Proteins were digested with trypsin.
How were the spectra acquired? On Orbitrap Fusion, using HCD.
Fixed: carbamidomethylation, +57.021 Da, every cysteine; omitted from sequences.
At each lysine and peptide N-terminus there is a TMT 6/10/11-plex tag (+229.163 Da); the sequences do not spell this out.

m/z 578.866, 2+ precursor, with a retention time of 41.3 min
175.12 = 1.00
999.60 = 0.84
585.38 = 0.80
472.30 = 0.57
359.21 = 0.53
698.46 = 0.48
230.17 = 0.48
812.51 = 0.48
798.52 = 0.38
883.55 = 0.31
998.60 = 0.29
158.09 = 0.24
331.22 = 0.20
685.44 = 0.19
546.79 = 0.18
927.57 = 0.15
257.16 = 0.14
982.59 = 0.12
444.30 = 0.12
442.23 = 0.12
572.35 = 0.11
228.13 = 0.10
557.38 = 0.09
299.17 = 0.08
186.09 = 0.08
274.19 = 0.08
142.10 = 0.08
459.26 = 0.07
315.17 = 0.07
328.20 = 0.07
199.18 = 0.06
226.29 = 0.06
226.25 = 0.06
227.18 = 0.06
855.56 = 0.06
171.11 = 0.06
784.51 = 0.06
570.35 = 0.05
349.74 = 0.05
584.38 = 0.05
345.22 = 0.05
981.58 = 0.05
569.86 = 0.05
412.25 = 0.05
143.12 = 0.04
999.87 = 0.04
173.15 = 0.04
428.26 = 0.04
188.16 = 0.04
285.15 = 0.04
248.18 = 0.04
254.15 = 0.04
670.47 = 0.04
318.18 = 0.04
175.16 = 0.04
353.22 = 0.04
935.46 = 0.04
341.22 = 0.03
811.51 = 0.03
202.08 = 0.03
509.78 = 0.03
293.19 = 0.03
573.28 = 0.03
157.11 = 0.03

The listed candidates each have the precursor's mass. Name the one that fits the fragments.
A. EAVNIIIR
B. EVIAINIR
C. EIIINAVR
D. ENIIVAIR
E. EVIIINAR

C
Count of matched b and y ions: 3 for A, 3 for B, 13 for C, 3 for D and 3 for E.

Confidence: firm
Peak identities: int AV-CO (143.12), y1-H2O (157.11), y1-NH3 (158.09), int AV (171.11), y1 (175.12), int NA (186.09), int II-CO (199.18), int II (227.18), int IN (228.13), tag ion (230.17), y2-NH3 (257.16), y2 (274.19), int NAV (285.15), int INA (299.17), y3-NH3 (328.20), a1 (331.22), int IIN (341.22), y3 (345.22), b1 (359.21), int IINA (412.25), y4-NH3 (442.23), a2 (444.30), y4 (459.26), b2 (472.30), a3 (557.38), parent-H2O 2+ (569.86), parent-NH3 2+ (570.35), y5 (572.35), b3 (585.38), a4 (670.47), y6 (685.44), b4 (698.46), a5 (784.51), y7 (798.52), b5 (812.51), b6 (883.55)